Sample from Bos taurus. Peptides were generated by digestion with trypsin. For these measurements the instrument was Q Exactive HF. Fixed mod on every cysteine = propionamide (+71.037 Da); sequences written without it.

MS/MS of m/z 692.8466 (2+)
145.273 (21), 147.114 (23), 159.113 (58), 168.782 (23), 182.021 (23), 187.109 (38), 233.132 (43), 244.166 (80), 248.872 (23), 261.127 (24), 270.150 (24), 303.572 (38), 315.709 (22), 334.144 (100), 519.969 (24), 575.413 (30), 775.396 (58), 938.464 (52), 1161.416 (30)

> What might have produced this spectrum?
SVM(+15.99)LYAAEM(+15.99)IPK - 0.99

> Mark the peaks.
334.144 b3+; 244.166 y2+; 159.113 a2+; 775.396 y7+; 938.464 y8+; 233.132 internal-M(+15.99)L-CO; 187.109 b2+; 261.127 internal-M(+15.99)L; 147.114 y1+

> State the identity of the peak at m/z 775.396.
m/z 775.396 is identified as y7+, representing the last 7 residues (AAEMIPK), charge 1+.